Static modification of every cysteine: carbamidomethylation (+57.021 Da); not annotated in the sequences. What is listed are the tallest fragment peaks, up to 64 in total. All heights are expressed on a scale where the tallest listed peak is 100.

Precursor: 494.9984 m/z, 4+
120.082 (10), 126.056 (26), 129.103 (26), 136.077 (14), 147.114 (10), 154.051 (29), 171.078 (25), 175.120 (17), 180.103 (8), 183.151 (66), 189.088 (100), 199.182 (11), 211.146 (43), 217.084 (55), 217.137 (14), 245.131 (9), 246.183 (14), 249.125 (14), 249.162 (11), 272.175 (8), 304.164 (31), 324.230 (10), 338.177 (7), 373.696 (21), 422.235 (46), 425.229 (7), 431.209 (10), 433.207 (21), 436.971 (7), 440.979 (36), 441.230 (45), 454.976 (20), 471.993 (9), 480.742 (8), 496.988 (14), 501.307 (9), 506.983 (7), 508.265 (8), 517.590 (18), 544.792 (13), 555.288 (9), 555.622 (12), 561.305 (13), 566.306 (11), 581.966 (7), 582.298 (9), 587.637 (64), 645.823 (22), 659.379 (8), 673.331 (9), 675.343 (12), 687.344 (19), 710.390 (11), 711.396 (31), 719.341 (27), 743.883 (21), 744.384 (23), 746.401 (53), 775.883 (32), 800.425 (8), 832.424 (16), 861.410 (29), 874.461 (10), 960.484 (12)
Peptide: SEPLLM(ox)SDKVDANKEER (confidence 99%)
Mods: oxidation on M6 | Theoretical neutral mass: 1975.9521 Da | Intensity explained: 63% | Bonds covered: 14 of 16 | Protein: Protocadherin gamma-A5 (PCDHGA5, Q9Y5G8) | Position in protein: 788-804 | Species: Homo sapiens | Measured neutral mass: 1975.964 Da | Order not shown by the fragments: S1-E2, S7-D8
Peak assignments: 175.120 (y1) | 183.151 (internal PL-28) | 189.088 (a2) | 211.146 (internal PL) | 217.084 (b2) | 304.164 (y2) | 324.230 (internal PLL) | 338.177 (y5(2+)) | 373.696 (y6(2+)) | 431.209 (y7(2+)) | 433.207 (y3) | 440.979 (y15(4+)) | 441.230 (y15(4+) 13C) | 480.742 (y8(2+)) | 517.590 (y13(3+)) | 544.792 (y9(2+)) | 555.288 (y14(3+)) | 555.622 (y14(3+) 13C) | 561.305 (y4) | 587.637 (y15(3+)) | 645.823 (y11(2+)) | 673.331 (internal PLLM(ox)SD) | 675.343 (y5) | 687.344 (b6) | 719.341 (y12(2+)) | 743.883 (y13-64(2+)) | 744.384 (y13-64(2+) 13C) | 775.883 (y13(2+)) | 800.425 (y14-64(2+)) | 832.424 (y14(2+)) | 861.410 (y7) | 960.484 (y8)

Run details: The sample material stems from Homo sapiens. The proteins had been digested by trypsin. Note that fragmentation was by HCD.